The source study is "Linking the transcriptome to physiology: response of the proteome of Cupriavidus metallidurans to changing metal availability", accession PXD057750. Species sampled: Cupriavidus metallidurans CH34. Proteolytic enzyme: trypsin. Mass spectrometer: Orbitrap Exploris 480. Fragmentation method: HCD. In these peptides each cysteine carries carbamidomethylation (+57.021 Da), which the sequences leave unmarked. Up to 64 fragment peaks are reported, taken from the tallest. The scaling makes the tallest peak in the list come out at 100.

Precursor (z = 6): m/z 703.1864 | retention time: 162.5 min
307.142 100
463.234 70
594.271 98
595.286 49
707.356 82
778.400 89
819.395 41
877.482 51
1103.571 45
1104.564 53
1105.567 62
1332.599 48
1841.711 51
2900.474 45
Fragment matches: 307.142 (y2) | 463.234 (y4) | 594.271 (y5) | 707.356 (y6) | 778.400 (y7) | 1103.571 (y10)
ID: LKPDQMQGGCFSISSLGGLGGTYFTPIINAPEVAIMGVCK
Reliability: tentative
Also possible: n/a
Measured neutral mass: 4213.075 Da